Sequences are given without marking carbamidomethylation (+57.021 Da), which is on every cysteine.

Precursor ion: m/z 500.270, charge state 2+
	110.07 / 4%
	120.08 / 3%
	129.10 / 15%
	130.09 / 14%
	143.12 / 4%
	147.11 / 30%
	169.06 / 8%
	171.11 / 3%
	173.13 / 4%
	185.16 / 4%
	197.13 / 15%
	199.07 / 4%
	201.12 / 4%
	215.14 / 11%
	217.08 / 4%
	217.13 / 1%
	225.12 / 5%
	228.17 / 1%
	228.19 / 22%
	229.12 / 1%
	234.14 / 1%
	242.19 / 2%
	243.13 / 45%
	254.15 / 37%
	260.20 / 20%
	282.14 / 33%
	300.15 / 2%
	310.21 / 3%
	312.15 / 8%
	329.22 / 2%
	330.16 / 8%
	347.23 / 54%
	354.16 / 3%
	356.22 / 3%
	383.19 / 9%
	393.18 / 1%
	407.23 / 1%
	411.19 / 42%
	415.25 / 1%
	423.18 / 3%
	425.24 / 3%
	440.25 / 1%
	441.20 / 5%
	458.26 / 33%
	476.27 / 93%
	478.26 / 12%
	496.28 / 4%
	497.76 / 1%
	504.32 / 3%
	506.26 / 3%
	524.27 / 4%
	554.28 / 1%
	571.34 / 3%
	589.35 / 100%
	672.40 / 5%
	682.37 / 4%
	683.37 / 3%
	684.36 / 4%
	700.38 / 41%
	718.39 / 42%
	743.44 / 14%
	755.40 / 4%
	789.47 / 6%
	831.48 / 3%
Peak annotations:
mz,ion
147.11,y1 +K
260.20,y2 +L
347.23,y3 +S
476.27,y4 +E
589.35,y5 +I
718.39,y6 +E
831.48,y7 +L
169.06,b2 +[-17.0265]-QG
282.14,b3 +L
411.19,b4 +E
524.27,b5 +I
129.10,y1-H2O
130.09,y1-NH3
242.19,y2-H2O
329.22,y3-H2O
458.26,y4-H2O
571.34,y5-H2O
700.38,y6-H2O
393.18,b4-H2O
506.26,b5-H2O
254.15,a3
383.19,a4
496.28,a5
143.12,internal-GL-CO
171.11,internal-GL
173.13,internal-SL-CO
199.07,internal-ES-H2O
201.12,internal-SL
215.14,internal-LE-CO
217.08,internal-ES
225.12,internal-LE-H2O
243.13,internal-LE
300.15,internal-GLE
312.15,internal-IES-H2O
330.16,internal-IES
356.22,internal-LEI
Best match: [-17.0265]-QGLEIESLK, 0.99
Modified residues: cyclisation to pyroglutamate on the N-terminus
Formula: C44H74N10O16
Monoisotopic mass: 998.5284 Da
Taxon: Homo sapiens
Neutral mass: 998.525 Da

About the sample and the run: organism=Homo sapiens. Enzyme: trypsin. Ions fragmented via HCD.